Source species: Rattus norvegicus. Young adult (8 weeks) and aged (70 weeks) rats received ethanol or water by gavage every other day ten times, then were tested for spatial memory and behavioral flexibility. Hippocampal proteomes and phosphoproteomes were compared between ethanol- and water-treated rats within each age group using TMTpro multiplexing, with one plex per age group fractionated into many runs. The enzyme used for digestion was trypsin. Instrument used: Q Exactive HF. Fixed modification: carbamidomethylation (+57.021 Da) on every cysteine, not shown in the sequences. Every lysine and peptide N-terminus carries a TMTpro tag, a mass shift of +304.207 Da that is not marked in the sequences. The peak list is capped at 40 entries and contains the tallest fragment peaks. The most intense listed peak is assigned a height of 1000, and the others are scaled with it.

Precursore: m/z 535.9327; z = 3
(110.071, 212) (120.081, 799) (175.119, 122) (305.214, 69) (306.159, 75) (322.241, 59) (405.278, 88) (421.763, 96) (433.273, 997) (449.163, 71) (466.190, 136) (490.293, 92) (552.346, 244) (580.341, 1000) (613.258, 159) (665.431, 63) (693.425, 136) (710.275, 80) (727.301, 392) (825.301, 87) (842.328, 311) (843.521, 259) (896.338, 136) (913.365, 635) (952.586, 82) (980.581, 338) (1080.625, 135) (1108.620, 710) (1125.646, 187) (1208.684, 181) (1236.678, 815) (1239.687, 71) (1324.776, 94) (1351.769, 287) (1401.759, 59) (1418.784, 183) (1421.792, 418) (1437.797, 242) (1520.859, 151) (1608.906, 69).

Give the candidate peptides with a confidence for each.
QFIADNFCMR
Certainty: confident
Runners-up: none in contention

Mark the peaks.
| m/z | ion |
|---|---|
| 580.341 | b(2) |
| 433.273 | b(1) |
| 120.081 | imm F |
| 913.365 | y(7) |
| 727.301 | y(5) |
| 842.328 | y(6) |
| 552.346 | a(2) |
| 613.258 | y(4) |
| 466.190 | y(3) |
| 693.425 | b(3) |
| 896.338 | y(7)-NH3 |
| 175.119 | y(1) |
| 405.278 | a(1) |
| 825.301 | y(6)-NH3 |
| 710.275 | y(5)-NH3 |
| 306.159 | y(2) |
| 449.163 | y(3)-NH3 |
| 305.214 | cleaved tag |
| 665.431 | a(3) |